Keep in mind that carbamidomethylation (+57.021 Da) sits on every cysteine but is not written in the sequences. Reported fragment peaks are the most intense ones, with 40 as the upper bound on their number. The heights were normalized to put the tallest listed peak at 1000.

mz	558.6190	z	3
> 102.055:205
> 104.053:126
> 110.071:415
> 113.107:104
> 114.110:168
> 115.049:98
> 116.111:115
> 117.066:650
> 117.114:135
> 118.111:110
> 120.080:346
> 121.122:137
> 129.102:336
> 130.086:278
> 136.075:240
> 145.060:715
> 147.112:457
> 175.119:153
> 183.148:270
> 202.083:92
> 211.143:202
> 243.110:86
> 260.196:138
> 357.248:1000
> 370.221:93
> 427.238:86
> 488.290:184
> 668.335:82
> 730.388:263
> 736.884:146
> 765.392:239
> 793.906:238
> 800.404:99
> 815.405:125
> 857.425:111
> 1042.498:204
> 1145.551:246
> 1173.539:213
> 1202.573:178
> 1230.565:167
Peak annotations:
147.112,y1
260.196,y2
357.248,y3
488.290,y4
730.388,y7
736.884,y14++
765.392,y15++
793.906,y16++
145.060,b2
202.083,b3
815.405,b9
129.102,y1-H2O
130.086,y1-NH3
117.066,a2
115.049,internal-GG
183.148,internal-PL-CO
211.143,internal-PL
243.110,internal-GGQ
370.221,internal-GGVR
102.055,E immonium
104.053,M immonium
120.080,F immonium
Top candidate: SGGGVRPGFEGGQMPLK
Conf.: 0.99
PTMs: none
Mass error: -0.2 ppm
Matched intensity: 68%

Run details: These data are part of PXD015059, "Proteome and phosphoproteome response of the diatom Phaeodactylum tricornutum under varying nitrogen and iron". The proteins had been digested by trypsin. Which instrument? LTQ Orbitrap Velos.